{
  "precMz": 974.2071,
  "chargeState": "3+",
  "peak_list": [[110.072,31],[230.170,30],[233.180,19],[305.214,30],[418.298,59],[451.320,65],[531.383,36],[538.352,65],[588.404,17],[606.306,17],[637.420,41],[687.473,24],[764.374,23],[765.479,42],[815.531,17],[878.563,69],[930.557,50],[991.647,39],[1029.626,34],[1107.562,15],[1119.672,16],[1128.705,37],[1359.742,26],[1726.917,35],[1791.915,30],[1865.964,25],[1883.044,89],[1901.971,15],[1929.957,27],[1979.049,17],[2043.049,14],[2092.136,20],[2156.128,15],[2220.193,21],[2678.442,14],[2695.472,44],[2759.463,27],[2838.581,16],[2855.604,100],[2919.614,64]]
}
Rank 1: [+304.2071]-LIGVQDVSQDSQM[+15.9949]AHLLQVSK[+304.2071] - high
Modifications: a TMTpro tag on the N-terminus, oxidation on M13 and a TMTpro tag on K21 | Precursor mass error: +0.3 ppm | Intensity explained: 61% | Cleavages seen: 15 of 20 | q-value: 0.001 | Protein match: Nebulin-related-anchoring protein (NRAP, A0A9F2R2M4) | Taxon: Python bivittatus | Measured neutral mass: 2919.599 Da
Annotated peaks:
* 451.320 = y1 +K[+304.2071]
* 538.352 = y2 +S
* 637.420 = y3 +V
* 765.479 = y4 +Q
* 878.563 = y5 +L
* 991.647 = y6 +L
* 1128.705 = y7 +H
* 418.298 = b1 +[+304.2071]-L
* 531.383 = b2 +I
* 588.404 = b3 +G
* 687.473 = b4 +V
* 815.531 = b5 +Q
* 930.557 = b6 +D
* 1029.626 = b7 +V
* 1359.742 = b10 +SQD
* 1929.957 = b15
* 2043.049 = b16 +L
* 2156.128 = b17 +L
* 1865.964 = b15-CH4SO
* 1979.049 = b16-CH4SO
* 2092.136 = b17-CH4SO
* 2220.193 = b18-CH4SO
* 1901.971 = a15
* 110.072 = H immonium
* 305.214 = whole tag

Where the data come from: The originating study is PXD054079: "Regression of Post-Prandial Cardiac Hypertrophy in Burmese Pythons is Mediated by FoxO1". The material is from Python bivittatus. Recorded for this sample: material: heart ventricle tissue; mixed: pooled feeding timepoints (TMT multiplex). The enzyme used for digestion was trypsin. Run on Q Exactive HF-X. Fragments with a clear isotope pattern were recalculated as singly charged ions.